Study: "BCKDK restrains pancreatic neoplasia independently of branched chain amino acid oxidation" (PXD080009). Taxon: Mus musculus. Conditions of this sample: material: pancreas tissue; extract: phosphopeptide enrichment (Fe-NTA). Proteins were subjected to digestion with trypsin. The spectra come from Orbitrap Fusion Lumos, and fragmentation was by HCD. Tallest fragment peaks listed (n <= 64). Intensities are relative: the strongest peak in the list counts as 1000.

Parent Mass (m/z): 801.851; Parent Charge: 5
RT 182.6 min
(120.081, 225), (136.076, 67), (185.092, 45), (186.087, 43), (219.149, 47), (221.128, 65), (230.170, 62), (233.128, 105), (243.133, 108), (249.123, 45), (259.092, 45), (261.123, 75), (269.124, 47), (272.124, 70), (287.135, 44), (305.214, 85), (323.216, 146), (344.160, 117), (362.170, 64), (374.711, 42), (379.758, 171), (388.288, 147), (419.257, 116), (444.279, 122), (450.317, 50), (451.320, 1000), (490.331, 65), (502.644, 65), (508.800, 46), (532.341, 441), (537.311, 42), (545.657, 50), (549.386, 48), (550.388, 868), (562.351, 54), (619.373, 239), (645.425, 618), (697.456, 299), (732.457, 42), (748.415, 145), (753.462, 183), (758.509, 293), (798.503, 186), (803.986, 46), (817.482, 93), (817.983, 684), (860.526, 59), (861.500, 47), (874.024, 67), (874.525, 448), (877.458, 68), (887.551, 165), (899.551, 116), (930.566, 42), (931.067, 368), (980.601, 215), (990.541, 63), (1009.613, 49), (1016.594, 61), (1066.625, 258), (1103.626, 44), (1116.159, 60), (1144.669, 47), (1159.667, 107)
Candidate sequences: {"(+304.21)-NIILEEGK(+304.21)EILVGDVGQTVDDPYTTFVK(+304.21)": 0.99}
Molecular formula: C163[13C]21H297N35[15N]6O56
Explained intensity: 83%
Protein match: Cofilin-1 (Cfl1, P18760)
Residues: 46-73
Neutral mass: 4004.219 Da
Ion assignments: 120.08 [F immonium], 136.08 [Y immonium], 186.09 [internal GQ], 221.13 [internal TF-28], 233.13 [internal PY-28], 243.13 [internal LE], 249.12 [internal TF], 259.09 [internal EE], 261.12 [internal PY], 269.12 [internal GQT-18], 272.12 [internal VGD], 287.14 [internal GQT], 305.21 [tag ion], 344.16 [internal PYT-18], 362.17 [internal PYT], 419.26 [b(1)], 451.32 [y(1)], 490.33 [internal GK(+304.21)], 532.34 [b(2)], 550.39 [y(2)], 562.35 [internal K(+304.21)E], 619.37 [internal EGK(+304.21)], 645.43 [b(3)], 697.46 [y(3)], 732.46 [internal GK(+304.21)EI], 748.42 [internal EEGK(+304.21)], 753.46 [b(8)^2+], 758.51 [b(4)], 798.50 [y(4)], 817.98 [b(9)^2+], 874.53 [b(10)^2+], 887.55 [b(5)], 899.55 [y(5)], 931.07 [b(11)^2+], 980.60 [b(12)^2+], 1016.59 [b(6)], 1066.63 [b(14)^2+], 1116.16 [b(15)^2+], 1144.67 [b(16)^2+], 1159.67 [y(7)]